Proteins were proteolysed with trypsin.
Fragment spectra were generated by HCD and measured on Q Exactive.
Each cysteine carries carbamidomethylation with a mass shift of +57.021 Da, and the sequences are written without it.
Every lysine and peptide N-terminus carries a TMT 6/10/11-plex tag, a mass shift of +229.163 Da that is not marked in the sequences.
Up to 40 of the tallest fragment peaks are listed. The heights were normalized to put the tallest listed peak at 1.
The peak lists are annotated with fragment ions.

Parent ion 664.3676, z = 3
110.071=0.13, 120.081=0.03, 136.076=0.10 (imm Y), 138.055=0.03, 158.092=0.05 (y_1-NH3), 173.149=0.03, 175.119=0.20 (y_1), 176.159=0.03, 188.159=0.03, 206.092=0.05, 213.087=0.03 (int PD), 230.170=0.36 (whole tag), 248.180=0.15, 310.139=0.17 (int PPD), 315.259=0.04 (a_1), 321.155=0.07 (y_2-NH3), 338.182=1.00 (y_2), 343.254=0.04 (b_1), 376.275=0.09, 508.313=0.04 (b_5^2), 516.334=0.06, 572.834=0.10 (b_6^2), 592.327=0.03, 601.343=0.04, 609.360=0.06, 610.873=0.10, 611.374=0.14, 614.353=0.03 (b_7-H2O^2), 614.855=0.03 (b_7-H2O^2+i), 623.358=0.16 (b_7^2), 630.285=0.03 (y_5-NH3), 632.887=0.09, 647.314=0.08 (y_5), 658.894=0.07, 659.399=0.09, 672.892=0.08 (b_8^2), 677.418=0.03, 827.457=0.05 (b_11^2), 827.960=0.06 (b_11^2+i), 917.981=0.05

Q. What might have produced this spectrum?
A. LGEKEETVPPDYR
Confidence: confident, 99%